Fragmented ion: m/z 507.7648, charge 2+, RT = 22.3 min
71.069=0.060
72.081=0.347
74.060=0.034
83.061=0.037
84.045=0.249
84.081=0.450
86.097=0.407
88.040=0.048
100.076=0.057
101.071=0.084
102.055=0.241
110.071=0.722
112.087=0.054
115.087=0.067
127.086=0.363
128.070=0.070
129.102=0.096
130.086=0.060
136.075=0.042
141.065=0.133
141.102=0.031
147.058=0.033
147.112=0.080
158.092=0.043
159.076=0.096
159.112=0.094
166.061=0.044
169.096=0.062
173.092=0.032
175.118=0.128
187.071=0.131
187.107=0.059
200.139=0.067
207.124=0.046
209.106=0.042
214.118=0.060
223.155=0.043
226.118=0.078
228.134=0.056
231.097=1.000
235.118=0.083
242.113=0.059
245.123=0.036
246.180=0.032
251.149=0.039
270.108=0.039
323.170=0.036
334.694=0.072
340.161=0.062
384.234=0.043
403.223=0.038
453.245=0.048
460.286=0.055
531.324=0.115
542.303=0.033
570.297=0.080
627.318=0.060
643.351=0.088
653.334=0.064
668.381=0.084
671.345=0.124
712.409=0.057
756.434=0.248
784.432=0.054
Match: NLRGETLPD [98%]
Elemental formula: C42H71N13O16
Theoretical neutral mass: 1013.5142 Da
Error: +0.9 ppm
Explained intensity: 39%
Bonds covered: 5 of 8
Protein: Serotransferrin (LOC102544452, A0ABM5CQ71)
Location: 348-356
Observed mass: 1013.515 Da
Specificity: one end was not made by the enzyme
Fragment assignments: imm T at 74.060, imm E-H2O at 84.045, imm L/I at 86.097, imm D at 88.040, imm E at 102.055, imm R-NH3 at 112.087, a2+ at 200.139, b2+ at 228.134, y2+ at 231.097, b3+ at 384.234, a5+ at 542.303, b5+ at 570.297, a6+ at 643.351, b6-H2O+ at 653.334, b6+ at 671.345, a7+ at 756.434, b7+ at 784.432

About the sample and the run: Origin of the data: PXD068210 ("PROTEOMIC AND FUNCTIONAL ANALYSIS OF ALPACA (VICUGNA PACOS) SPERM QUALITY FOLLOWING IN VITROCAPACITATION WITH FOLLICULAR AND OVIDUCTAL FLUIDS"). Species: Vicugna pacos. Fluids centrifuged and filtered; 20 µg protein run into 10% SDS-PAGE, Coomassie stained, lane excised, reduced, alkylated, trypsin in-gel digested, Zip-Tip C18 desalted; nanoLC (EASY-nLC 1000) on Q Exactive, data-dependent MS/MS. Sample conditions: material: follicular fluid; time: preovulatory (7-9 mm follicles). Enzymatic digestion was performed using trypsin. Fragmentation: HCD; instrument: Q Exactive.